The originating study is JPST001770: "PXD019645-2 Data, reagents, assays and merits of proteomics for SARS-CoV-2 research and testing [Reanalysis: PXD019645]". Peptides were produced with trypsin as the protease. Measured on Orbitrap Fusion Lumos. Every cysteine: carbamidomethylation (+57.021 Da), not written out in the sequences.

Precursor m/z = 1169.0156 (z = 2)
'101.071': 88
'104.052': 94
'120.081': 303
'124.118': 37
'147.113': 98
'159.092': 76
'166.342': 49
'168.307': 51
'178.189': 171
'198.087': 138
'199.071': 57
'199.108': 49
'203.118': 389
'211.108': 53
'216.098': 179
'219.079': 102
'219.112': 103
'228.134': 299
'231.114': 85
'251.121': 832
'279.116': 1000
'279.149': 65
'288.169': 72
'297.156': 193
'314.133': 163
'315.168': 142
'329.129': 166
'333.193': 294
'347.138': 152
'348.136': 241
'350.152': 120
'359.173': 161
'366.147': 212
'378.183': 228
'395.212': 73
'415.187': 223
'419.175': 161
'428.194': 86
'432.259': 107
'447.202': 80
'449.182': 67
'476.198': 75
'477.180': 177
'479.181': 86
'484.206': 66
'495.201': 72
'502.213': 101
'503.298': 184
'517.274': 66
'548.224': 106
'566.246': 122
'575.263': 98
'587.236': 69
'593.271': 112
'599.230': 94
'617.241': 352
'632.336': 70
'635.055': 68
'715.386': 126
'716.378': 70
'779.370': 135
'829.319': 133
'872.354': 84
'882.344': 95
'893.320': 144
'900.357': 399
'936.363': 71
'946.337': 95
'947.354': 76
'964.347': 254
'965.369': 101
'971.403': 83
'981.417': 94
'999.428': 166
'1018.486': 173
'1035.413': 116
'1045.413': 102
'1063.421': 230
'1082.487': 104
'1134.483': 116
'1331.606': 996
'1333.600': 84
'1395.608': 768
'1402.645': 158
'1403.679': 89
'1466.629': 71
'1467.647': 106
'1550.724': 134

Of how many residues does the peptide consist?
Its length is 20 residues.

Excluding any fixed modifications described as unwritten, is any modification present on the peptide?
Yes. What should be reported: oxidation on M15.

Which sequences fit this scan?
FMVQSMFAPTDTSDM[Oxidation]EAVWK 0.99

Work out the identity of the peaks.
imm Q 101.07, imm M 104.05, imm F 120.08, y1 147.11, imm W 159.09, a2 251.12, b2 279.12, internal PTD 314.13, internal QSM-18 329.13, y2 333.19, internal QSM 347.14, internal SMF-18 348.14, internal MFA 350.15, internal MVQ 359.17, internal SMF 366.15, b3 378.18, y3 432.26, internal MFAP 447.20, internal PTDTS 502.21, y4 503.30, b5-18 575.26, b5 593.27, internal PTDTSD 617.24, y5 632.34, y6 779.37, y17-18^2 971.40, y8 981.42, y9-64 1018.49, y9 1082.49, y12-64 1331.61, y12 1395.61, y13-64 1402.65, y13 1466.63

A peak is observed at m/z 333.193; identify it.
For m/z 333.193, the assignment is y2: the last 2 residues (WK), charge 1+.

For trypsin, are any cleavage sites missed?
No missed sites.

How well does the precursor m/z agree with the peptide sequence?
Compared with the calculated m/z (1169.0154), the error amounts to +0.1 ppm.